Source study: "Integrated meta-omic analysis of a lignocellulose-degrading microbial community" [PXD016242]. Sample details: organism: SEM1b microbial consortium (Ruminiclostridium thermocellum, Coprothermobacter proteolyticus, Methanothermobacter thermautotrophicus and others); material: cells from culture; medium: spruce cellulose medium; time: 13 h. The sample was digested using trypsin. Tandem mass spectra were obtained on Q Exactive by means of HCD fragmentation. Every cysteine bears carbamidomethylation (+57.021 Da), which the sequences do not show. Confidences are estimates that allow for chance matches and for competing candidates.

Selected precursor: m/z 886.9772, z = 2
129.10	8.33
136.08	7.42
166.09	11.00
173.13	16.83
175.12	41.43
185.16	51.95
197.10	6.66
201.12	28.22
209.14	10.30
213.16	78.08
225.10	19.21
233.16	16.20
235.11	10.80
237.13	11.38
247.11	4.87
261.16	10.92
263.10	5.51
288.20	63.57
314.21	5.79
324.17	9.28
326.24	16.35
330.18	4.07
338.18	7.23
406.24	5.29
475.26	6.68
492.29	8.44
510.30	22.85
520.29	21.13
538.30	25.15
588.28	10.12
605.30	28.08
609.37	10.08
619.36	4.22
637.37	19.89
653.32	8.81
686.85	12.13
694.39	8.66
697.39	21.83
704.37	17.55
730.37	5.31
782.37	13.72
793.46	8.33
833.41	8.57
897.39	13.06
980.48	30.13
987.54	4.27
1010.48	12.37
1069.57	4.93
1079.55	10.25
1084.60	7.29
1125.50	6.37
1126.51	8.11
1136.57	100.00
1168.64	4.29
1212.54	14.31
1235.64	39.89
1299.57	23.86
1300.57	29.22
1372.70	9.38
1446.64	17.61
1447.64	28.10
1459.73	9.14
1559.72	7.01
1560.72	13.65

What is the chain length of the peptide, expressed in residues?
It contains 16 residues.

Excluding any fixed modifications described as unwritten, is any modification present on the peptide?
Yes. Reportable: deamidation on Q10.

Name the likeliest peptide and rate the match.
SLLSHVGVFQ(deam)VPAFDR
Probability: 0.90

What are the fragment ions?
mz,ion
173.13,a2
175.12,y1
197.10,int SH-28
201.12,b2
209.14,int HV-28
225.10,int SH
235.11,int FD-28
237.13,int HV
263.10,int FD
314.21,b3
324.17,int SHV
338.18,int LSH
510.30,a5
520.29,b5-18
538.30,b5
588.28,y5-17
605.30,y5
609.37,a6
619.36,b6-18
637.37,b6
686.85,y12^2
694.39,b7
704.37,y6
730.37,y13^2
793.46,b8
833.41,y7
980.48,y8
1069.57,b10
1079.55,y9
1136.57,y10
1168.64,b11
1235.64,y11
1372.70,y12
1459.73,y13

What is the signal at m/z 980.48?
At m/z 980.48 the ion is y8, which denotes the last 8 residues (FQVPAFDR), charge 1+.

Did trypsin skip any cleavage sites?
The peptide contains none.

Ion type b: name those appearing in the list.
b2, b3, b5, b6, b7, b8, b10 and b11.